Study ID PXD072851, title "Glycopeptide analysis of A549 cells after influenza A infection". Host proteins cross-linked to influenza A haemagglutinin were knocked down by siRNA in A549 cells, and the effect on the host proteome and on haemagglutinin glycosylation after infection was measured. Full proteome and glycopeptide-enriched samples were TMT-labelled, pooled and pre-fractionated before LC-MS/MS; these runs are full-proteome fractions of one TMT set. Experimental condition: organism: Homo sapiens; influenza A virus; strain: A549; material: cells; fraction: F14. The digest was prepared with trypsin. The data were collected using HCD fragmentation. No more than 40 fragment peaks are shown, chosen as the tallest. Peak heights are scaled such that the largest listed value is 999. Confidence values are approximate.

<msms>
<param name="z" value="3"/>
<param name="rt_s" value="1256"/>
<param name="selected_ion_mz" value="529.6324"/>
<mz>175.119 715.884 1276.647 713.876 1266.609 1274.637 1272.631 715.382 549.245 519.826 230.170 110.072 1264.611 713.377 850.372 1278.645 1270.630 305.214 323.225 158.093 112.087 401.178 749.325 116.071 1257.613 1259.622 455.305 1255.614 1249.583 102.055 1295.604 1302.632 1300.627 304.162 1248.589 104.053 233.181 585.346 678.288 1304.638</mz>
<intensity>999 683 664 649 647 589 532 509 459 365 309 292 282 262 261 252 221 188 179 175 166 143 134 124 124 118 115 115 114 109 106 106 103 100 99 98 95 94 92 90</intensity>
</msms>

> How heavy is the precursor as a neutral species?
By the relation M = (m/z − 1.00728) × 3, M is 1585.875 Da.

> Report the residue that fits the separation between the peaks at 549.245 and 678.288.
Difference 129.043, in line with glutamate (E) (residue mass 129.043).

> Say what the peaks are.
175.119: y(1) +R
304.162: y(2) +E
549.245: y(4) +MN
678.288: y(5) +E
749.325: y(6) +A
850.372: y(7) +T
455.305: b(3)^2+ +[TMTpro]-K[TMTpro]TA
519.826: b(4)^2+ +E
585.346: b(5)^2+ +M
158.093: y(1)-NH3
401.178: y(3)-NH3
102.055: immonium E
104.053: immonium M
112.087: immonium R-NH3
305.214: whole tag

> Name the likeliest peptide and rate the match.
[TMTpro]-K[TMTpro]TAEMNER, 0.99

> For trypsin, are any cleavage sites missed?
Uncut after K1; total 1.